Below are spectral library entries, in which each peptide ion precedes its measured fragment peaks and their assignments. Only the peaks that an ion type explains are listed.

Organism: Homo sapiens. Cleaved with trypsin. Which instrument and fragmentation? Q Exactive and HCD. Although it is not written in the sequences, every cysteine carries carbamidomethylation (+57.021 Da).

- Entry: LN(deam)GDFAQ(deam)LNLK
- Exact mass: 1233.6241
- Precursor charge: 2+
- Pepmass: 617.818
| m/z | Intensität % | Zuordnung |
| ----- | ----- | ----- |
| 129.103 | 100 | y1-H2O |
| 130.087 | 17 | y1-NH3 |
| 147.113 | 32 | y1 |
| 201.124 | 48 | a2 |
| 229.118 | 50 | b2 |
| 260.197 | 28 | y2 |
| 286.139 | 11 | b3 |
| 288.083 | 43 | int. N(deam)GD |
| 341.220 | 25 | int. LNL |
| 357.214 | 15 | y3-NH3 |
| 374.240 | 42 | y3 |
| 383.155 | 12 | b4-H2O |
| 401.167 | 15 | b4 |
| 487.322 | 39 | y4 |
| 687.407 | 65 | y6 |
| 834.476 | 45 | y7 |
| 949.500 | 21 | y8 |
| 1006.522 | 54 | y9 |
| 1121.551 | 72 | y10 |
How sure: secure